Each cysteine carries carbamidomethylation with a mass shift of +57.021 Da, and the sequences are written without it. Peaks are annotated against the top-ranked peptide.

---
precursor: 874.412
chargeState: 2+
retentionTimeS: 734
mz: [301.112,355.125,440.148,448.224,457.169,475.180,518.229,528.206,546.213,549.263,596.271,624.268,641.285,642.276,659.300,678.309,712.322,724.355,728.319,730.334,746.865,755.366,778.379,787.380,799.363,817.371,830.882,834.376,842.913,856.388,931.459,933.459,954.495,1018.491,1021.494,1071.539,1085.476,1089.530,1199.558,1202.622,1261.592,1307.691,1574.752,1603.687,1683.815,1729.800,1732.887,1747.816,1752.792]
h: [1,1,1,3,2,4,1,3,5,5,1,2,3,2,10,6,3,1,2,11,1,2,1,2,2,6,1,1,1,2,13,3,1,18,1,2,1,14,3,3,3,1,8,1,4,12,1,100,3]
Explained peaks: 448.224 is y4; 549.263 is y5 +T; 678.309 is y6 +E; 931.459 is y9 +GPV; 1018.491 is y10 +S; 1089.530 is y11 +A; 1202.622 is y12 +L; 787.380 is y16++; 475.180 is b5; 546.213 is b6 +A; 659.300 is b7 +L; 730.334 is b8 +A; 817.371 is b9 +S; 1199.558 is b13; 954.495 is y10-CH4SO; 778.379 is y16-H2O++; 457.169 is b5-H2O; 528.206 is b6-H2O; 641.285 is b7-H2O; 642.276 is b7-NH3; 712.322 is b8-H2O; 799.363 is b9-H2O; 856.388 is b10-H2O; 1747.816 is p
Plausible peptides:
1. SSQGDALASGPVETGPM[+15.9949]K: confident
Intensity explained: 79%; Cleavages seen: 9 of 17; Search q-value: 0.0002; From protein: Serine/threonine-protein kinase mTOR (Mtor, Q9JLN9); Taxon: Mus musculus; Stretches of unproven order: Q3-D5, G10-V12, G15-K18

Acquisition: Taxon: Mus musculus. Recorded for this sample: extract: BONCAT-labelled protein enrichment (DBCO beads). The sample was digested using trypsin. MS instrument: timsTOF Pro.